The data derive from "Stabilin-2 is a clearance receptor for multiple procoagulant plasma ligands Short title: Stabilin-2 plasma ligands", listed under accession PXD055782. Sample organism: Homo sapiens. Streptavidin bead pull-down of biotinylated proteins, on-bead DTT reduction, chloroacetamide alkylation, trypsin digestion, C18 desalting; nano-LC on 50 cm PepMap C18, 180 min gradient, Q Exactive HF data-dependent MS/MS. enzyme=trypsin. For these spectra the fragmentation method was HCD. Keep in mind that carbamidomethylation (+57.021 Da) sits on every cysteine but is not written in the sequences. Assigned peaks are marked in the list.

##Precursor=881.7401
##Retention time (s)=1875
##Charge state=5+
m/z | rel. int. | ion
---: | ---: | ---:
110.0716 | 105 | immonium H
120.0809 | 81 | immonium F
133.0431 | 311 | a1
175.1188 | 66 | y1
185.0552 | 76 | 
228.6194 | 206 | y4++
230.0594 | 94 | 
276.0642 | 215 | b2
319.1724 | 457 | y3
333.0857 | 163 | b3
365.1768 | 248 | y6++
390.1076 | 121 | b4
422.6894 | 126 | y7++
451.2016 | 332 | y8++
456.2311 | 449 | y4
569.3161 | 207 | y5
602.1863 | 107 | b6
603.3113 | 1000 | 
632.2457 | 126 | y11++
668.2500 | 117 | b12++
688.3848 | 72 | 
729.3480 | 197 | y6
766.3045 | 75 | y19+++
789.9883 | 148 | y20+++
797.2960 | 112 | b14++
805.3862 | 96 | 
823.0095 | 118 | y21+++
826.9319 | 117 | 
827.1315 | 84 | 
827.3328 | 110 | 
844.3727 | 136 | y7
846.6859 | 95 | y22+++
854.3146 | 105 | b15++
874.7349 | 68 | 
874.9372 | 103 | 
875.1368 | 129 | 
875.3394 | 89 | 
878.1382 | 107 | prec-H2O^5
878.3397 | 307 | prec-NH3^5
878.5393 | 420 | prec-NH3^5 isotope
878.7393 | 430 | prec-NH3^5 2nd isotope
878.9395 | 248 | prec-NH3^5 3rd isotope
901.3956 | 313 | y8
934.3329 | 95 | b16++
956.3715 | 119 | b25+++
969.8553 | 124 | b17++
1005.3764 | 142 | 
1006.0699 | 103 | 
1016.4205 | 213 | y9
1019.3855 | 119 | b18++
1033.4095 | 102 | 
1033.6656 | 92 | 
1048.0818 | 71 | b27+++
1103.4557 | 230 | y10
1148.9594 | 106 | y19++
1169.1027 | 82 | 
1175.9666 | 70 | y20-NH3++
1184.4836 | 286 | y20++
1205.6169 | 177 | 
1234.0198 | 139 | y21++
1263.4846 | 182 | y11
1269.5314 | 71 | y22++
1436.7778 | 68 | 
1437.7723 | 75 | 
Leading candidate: CDGGPDCKDKSDEENCAVATCRPDEFQCSDGN[Deamidated]CIHGSR (99%)
Formula: C169H262N56O71S6 | Calculated mass: 4403.6937 Da | Precursor error: -6.7 ppm | Explained intensity: 74% | Backbone bonds with an ion: 22 of 37 | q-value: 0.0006 | Protein match: Low-density lipoprotein receptor (LDLR, P01130) | Residues: 216-253 | Stretches of unproven order: C1-D2, P5-D6, C7-D12, T20-E25, F26-Q27, G36-S37